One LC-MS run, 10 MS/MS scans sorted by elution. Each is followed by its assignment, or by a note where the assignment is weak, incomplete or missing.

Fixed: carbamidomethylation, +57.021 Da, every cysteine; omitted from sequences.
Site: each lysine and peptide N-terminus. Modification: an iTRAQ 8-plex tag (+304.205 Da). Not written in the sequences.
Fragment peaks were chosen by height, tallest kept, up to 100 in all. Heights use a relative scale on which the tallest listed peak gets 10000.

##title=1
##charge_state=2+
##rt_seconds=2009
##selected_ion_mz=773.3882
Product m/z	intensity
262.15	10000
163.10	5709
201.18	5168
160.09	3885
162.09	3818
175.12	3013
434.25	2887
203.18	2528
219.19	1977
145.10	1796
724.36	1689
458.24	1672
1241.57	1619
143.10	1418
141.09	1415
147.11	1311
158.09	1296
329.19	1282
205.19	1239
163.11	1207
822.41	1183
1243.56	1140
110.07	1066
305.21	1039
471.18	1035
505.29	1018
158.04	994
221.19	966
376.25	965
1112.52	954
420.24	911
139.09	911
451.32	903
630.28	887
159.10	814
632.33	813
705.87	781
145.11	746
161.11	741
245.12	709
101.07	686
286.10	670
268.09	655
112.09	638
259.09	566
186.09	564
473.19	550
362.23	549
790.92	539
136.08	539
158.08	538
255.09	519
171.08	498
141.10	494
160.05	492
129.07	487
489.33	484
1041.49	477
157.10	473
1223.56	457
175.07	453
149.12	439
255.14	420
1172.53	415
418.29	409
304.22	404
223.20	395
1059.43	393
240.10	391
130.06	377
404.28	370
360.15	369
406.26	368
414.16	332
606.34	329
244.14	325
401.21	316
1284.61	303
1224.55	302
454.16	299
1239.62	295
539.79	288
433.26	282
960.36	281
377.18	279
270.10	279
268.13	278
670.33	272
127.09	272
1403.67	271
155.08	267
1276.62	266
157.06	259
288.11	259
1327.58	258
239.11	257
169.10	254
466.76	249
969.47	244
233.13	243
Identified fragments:
175.12 y1
262.15 y2
377.18 y3
724.36 y6
1041.49 y9
1112.52 y10
434.25 b1
505.29 b2
606.34 b3
822.41 b5
969.47 b6
1284.61 b9
158.09 y1-NH3
244.14 y2-H2O
245.12 y2-NH3
360.15 y3-NH3
458.24 y4-H2O
406.26 a1
112.09 immonium R-NH3
Best candidate: EATTDFTVDSR
Reliability: 99%

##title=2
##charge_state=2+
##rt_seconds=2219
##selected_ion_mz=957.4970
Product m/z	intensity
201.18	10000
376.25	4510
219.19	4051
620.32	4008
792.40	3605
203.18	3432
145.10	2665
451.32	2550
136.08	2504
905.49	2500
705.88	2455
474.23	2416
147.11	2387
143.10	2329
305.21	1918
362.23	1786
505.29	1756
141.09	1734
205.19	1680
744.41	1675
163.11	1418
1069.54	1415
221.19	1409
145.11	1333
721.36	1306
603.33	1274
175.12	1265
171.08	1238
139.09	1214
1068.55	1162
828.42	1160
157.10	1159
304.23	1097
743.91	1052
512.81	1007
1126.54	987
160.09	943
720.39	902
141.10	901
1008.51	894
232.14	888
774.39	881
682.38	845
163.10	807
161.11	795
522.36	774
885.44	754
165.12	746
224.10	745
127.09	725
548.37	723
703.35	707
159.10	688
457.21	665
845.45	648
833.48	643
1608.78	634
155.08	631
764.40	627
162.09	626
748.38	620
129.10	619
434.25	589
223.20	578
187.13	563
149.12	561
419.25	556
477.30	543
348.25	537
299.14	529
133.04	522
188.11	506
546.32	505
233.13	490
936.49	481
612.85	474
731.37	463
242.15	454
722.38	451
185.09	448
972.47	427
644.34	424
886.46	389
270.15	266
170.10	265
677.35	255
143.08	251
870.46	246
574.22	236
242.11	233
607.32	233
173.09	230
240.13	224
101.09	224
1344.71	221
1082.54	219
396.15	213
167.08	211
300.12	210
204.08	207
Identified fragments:
451.32 y1
522.36 y2
682.38 y3
845.45 y4
1008.51 y5
376.25 b1
505.29 b2
620.32 b3
721.36 b4
792.40 b5
905.49 b6
1068.55 b7
828.42 y4-NH3
703.35 b4-H2O
774.39 b5-H2O
348.25 a1
477.30 a2
764.40 a5
133.04 immonium C(cam)
136.08 immonium Y
Best candidate: AEDTALYYCAK via the M+1 peak
Reliability: 99%

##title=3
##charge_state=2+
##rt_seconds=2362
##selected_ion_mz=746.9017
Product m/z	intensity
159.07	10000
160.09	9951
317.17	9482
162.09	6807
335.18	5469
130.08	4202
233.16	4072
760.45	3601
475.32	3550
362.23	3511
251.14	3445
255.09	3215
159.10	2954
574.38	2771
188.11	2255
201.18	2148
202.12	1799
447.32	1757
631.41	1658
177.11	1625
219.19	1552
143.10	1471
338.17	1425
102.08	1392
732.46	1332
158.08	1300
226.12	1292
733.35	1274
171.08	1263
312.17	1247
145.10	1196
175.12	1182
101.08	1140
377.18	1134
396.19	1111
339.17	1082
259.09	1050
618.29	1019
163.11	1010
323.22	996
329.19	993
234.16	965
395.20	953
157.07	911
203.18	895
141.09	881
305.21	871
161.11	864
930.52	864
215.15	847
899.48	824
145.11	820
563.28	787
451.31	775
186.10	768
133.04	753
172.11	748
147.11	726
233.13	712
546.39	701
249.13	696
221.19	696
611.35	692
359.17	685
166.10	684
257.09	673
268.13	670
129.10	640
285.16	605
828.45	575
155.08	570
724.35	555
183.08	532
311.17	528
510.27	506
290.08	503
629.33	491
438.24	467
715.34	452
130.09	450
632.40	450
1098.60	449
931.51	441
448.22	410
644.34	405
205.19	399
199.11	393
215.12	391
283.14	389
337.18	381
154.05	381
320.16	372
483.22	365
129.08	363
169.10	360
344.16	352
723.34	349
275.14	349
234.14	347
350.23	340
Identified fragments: none made
Best candidate: unassigned

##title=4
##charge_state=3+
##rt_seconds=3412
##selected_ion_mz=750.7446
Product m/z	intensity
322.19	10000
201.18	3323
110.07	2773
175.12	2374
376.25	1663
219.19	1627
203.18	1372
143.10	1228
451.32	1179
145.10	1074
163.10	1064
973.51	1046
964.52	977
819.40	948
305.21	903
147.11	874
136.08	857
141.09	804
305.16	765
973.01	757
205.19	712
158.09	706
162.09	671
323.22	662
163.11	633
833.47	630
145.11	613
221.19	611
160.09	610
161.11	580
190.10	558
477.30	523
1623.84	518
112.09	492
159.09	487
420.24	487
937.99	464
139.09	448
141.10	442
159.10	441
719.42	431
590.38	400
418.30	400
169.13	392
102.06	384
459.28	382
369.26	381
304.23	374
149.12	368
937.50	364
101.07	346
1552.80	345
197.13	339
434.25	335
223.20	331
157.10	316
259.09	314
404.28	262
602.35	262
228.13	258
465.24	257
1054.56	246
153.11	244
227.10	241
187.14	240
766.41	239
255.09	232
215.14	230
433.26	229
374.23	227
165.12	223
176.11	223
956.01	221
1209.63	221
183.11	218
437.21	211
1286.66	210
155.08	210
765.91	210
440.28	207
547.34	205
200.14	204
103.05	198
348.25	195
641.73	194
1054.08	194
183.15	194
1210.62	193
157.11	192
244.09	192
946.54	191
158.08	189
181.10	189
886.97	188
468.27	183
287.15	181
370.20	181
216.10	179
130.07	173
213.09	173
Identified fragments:
175.12 y1
322.19 y2
437.21 y3
819.40 y7
765.91 y13^2
886.97 y15^2
937.50 y16^2
376.25 b1
477.30 b2
590.38 b3
719.42 b4
833.47 b5
946.54 b6
964.52 b15^2
157.11 y1-H2O
158.09 y1-NH3
305.16 y2-NH3
1286.66 y11-NH3
459.28 b2-H2O
956.01 b15-NH3^2
348.25 a1
102.06 immonium E
112.09 immonium R-NH3
305.21 intact tag
766.41 y13^2 isotope
937.99 y16^2 isotope
Best candidate: ATLENITNLRPVGEDFR via the M+1 peak
Reliability: 99%

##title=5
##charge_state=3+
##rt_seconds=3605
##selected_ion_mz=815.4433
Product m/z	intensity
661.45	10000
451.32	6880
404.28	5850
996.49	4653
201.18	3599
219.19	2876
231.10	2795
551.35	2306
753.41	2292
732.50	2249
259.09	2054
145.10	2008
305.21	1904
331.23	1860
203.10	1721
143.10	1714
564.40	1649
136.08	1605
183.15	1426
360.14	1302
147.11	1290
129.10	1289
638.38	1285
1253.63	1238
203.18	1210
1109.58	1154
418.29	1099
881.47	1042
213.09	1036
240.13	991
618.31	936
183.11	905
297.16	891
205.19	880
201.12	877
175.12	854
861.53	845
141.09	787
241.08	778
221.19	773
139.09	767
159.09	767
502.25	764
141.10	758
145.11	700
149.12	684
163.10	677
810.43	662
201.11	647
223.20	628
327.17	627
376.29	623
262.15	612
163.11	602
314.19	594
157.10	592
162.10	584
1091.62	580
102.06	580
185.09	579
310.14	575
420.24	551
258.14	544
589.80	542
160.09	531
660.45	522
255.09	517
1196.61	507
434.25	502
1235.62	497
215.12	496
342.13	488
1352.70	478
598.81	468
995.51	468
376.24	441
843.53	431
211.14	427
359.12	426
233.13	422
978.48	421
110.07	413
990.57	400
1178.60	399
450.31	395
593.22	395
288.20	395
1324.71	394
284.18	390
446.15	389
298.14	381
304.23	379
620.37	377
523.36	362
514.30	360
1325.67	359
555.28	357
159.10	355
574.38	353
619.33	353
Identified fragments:
451.32 y1
564.40 y2
661.45 y3
331.23 y3^2
732.50 y4
861.53 y5
990.57 y6
1091.62 y7
404.28 b1
551.35 b2
638.38 b3
753.41 b4
810.43 b5
881.47 b6
996.49 b7
1109.58 b8
1196.61 b9
1253.63 b10
1352.70 b11
843.53 y5-H2O
620.37 b3-H2O
978.48 b7-H2O
1178.60 b9-H2O
1235.62 b10-H2O
376.29 a1
523.36 a2
129.10 int GV-CO
157.10 int GV
183.11 int LS-H2O
183.15 int PL-CO
201.12 int LS
203.10 int TE-CO
211.14 int PL
213.09 int TE-H2O
231.10 int TE
240.13 int LSG-H2O
241.08 int EE-H2O
258.14 int LSG
259.09 int EE
298.14 int EAP
342.13 int TEE-H2O
359.12 int N[Deamidated]GAD
360.14 int TEE
102.06 immonium E
305.21 intact tag
Best candidate: VFSN[Deamidated]GADLSGVTEEAPLK via the M+1 peak
Reliability: 90%

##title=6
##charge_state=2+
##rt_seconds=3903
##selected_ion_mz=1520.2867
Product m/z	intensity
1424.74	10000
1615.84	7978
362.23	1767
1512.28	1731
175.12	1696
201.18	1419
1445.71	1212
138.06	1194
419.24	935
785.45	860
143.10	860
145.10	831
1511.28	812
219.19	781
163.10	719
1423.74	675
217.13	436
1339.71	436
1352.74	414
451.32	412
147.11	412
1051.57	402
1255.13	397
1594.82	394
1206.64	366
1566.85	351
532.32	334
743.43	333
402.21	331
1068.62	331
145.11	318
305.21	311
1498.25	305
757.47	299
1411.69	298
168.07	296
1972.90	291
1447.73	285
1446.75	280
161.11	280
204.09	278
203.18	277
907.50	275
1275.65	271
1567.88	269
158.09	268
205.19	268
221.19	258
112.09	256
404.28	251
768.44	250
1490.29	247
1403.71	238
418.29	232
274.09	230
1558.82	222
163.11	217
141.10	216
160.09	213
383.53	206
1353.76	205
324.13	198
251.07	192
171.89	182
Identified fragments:
175.12 y1
419.24 y3
532.32 y4
907.50 y7
1275.65 y11
1445.71 y13
1558.82 y14
1615.84 y15
362.23 b1
785.45 b5
1068.62 b8
1424.74 b12
1594.82 b14
158.09 y1-NH3
402.21 y3-NH3
768.44 b5-NH3
1051.57 b8-NH3
1566.85 a14
1511.28 prec-H2O^2
112.09 immonium R-NH3
Best candidate: GPP[Oxidation]GRP[Oxidation]GLP[Oxidation]GADGLP[Oxidation]GP[Oxidation]PGTMLMLPFR
Reliability: 20%
Could also be: GP[Oxidation]PGRP[Oxidation]GLP[Oxidation]GADGLP[Oxidation]GPP[Oxidation]GTMLMLPFR 20%

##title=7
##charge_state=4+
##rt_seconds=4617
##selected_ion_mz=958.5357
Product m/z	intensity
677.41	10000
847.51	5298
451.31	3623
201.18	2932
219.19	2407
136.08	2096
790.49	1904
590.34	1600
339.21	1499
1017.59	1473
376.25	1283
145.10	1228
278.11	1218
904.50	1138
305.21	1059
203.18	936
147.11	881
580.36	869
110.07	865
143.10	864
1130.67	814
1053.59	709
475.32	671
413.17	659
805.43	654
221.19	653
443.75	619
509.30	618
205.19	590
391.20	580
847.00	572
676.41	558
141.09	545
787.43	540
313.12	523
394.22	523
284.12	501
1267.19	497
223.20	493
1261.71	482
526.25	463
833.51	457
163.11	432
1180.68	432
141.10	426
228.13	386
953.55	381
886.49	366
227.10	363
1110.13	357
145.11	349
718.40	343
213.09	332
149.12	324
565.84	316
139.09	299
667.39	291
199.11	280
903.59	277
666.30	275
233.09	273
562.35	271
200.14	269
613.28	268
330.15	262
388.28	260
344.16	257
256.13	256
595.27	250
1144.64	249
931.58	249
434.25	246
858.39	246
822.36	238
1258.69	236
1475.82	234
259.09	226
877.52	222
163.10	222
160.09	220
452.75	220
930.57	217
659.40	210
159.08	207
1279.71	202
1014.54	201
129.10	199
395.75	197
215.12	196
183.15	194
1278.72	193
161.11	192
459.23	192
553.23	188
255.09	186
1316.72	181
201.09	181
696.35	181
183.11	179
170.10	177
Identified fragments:
451.31 y1
580.36 y2
677.41 y3
339.21 y3^2
790.49 y4
395.75 y4^2
1180.68 y7
376.25 b1
475.32 b2
590.34 b3
718.40 b4
805.43 b5
904.50 b6
1017.59 b7
1130.67 b8
1261.71 b9
847.51 b10^2
953.55 b12^2
1053.59 b14^2
1110.13 b15^2
659.40 y3-H2O
787.43 b5-H2O
886.49 b6-H2O
1144.64 b16-H2O^2
1267.19 b19-H2O^2
1316.72 b20-H2O^2
562.35 a3
159.08 int SA
199.11 int PE-CO
200.14 int NL-CO
201.09 int AE
213.09 int PD
227.10 int PE
228.13 int NL
278.11 int YN
284.12 int PDA
391.20 int YNL
413.17 int PDAE
526.25 int PDAEL
613.28 int PDAELS
136.08 immonium Y
305.21 intact tag
Best candidate: AVDQSVLLMKPDAELSASSVYNLLPEK via the M+1 peak
Reliability: 98%

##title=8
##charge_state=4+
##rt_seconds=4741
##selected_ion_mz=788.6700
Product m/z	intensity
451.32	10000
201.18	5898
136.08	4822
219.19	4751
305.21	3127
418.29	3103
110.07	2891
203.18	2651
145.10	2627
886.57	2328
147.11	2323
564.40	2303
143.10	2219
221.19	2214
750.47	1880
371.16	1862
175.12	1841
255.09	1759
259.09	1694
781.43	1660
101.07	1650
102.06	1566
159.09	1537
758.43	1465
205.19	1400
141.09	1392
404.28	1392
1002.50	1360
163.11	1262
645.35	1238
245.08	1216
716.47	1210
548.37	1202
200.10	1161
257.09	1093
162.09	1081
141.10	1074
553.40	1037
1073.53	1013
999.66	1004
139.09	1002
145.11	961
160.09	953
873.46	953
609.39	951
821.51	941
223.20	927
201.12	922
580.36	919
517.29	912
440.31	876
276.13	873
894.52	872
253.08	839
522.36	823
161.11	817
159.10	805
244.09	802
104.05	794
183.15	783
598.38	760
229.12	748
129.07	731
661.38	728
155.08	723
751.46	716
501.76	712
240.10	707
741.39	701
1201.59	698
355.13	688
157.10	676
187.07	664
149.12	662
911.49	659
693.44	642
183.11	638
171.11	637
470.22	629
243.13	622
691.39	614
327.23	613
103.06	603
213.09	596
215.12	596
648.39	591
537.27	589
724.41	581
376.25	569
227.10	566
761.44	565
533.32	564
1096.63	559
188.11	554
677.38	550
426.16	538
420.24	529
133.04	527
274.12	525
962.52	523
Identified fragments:
451.32 y1
564.40 y2
693.44 y3
750.47 y4
821.51 y5
1096.63 y7
517.29 b2
645.35 b4
758.43 b5
873.46 b6
1002.50 b7
1073.53 b8
1201.59 b9
101.07 immonium Q
102.06 immonium E
305.21 intact tag
Best candidate: PDAGIDEAQVEQDAQALFQAGELK
Reliability: 90%

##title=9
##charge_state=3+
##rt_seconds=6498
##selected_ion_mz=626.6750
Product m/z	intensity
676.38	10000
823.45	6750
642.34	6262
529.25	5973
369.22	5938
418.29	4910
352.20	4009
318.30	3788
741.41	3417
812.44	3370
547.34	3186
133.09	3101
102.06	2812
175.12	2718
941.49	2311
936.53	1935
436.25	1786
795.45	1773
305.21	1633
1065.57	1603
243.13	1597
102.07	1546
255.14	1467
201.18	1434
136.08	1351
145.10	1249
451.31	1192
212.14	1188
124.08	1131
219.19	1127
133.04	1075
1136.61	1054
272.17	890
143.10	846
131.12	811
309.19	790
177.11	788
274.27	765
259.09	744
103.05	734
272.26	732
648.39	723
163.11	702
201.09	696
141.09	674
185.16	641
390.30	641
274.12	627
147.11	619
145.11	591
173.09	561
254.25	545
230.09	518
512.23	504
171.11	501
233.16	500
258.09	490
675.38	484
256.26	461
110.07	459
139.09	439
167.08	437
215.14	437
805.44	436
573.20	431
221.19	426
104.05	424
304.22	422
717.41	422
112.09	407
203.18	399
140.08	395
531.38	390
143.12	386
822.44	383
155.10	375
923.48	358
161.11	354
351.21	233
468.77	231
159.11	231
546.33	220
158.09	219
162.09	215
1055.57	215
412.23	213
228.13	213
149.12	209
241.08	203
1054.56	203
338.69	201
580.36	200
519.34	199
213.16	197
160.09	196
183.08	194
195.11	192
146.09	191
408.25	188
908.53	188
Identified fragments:
175.12 y1
272.17 y2
369.22 y3
529.25 y4
642.34 y5
741.41 y6
812.44 y7
941.49 y8
1054.56 y9
418.29 b1
547.34 b2
676.38 b3
823.45 b4
936.53 b5
1065.57 b6
1136.61 b7
158.09 y1-NH3
255.14 y2-NH3
351.21 y3-H2O
352.20 y3-NH3
512.23 y4-NH3
923.48 y8-H2O
805.44 b4-H2O
390.30 a1
519.34 a2
648.39 a3
795.45 a4
908.53 a5
143.12 int AV-CO
171.11 int AV
173.09 int EA-CO
183.08 int EA-H2O
185.16 int VL-CO
195.11 int PP
201.09 int EA
213.16 int VL
215.14 int LE-CO
230.09 int CP-CO
241.08 int EE-H2O
243.13 int LE
258.09 int CP
259.09 int EE
274.12 int LC
102.06 immonium E
112.09 immonium R-NH3
133.04 immonium C(cam)
305.21 intact tag
1055.57 y9 isotope
Best candidate: IEEFLEAVLCPPR via the M+1 peak
Reliability: 99%

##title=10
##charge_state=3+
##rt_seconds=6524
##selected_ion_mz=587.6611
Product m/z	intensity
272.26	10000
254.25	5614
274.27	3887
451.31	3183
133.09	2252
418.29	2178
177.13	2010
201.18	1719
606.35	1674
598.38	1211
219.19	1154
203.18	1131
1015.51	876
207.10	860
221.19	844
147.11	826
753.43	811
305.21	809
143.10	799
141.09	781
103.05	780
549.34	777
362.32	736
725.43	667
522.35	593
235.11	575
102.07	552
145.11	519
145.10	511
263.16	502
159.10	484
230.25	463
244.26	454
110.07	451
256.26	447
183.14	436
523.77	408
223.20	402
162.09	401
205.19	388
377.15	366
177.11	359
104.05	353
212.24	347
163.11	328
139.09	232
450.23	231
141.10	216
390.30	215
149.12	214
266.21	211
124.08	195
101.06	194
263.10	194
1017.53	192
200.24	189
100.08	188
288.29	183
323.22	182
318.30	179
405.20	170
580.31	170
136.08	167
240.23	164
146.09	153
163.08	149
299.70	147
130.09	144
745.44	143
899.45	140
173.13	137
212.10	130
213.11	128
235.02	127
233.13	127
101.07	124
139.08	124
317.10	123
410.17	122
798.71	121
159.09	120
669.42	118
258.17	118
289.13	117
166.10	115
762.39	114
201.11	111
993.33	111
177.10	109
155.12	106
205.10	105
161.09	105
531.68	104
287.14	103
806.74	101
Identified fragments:
451.31 y1
598.38 y2
299.70 y2^2
745.44 y3
418.29 b1
549.34 b2
606.35 b3
753.43 b4
1015.51 b6
390.30 a1
104.05 immonium M
305.21 intact tag
Best candidate: LMGFFDFFK via the M+1 peak
Reliability: 99%

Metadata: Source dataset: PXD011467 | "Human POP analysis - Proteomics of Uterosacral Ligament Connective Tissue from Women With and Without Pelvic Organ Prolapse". Sample species: Homo sapiens. Experimental condition: material: uterosacral ligament connective tissue. Digestion: trypsin. MS used: Q Exactive.